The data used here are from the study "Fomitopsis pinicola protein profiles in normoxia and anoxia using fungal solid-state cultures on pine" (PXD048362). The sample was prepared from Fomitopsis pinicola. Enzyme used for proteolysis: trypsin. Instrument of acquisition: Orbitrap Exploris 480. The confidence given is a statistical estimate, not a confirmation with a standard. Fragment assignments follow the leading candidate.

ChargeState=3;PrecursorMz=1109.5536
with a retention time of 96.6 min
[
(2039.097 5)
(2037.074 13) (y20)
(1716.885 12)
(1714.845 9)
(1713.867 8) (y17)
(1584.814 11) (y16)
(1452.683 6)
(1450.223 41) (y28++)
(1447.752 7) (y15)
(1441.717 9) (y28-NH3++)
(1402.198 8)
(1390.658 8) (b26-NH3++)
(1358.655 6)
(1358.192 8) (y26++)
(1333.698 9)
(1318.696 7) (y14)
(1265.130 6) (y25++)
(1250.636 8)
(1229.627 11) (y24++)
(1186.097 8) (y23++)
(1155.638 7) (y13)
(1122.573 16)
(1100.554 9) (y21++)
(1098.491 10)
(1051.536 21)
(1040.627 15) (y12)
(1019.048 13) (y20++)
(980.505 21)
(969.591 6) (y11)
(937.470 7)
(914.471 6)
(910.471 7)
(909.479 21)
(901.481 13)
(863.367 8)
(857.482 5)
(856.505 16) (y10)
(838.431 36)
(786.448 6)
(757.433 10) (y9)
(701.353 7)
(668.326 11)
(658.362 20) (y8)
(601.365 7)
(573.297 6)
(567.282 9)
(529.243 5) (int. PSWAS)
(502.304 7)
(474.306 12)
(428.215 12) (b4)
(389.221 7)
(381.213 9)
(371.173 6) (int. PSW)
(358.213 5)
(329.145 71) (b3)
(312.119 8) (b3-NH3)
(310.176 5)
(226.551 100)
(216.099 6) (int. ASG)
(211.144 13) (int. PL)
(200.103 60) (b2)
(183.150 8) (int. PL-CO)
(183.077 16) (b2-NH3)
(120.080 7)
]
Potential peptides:
#1 AQEVPSWASGNYPLIEHEYDAIVVGAGGAGLR (99%)
Modifications: none
Elemental formula: C149H224N40O47
Calculated mass: 3325.6368 Da
Precursor mass error: +0.7 ppm
Precursor neutral mass: 3325.639 Da
Order not shown by the fragments: A1-Q2, P5-S6, G10-N11, P13-I15, G25-R32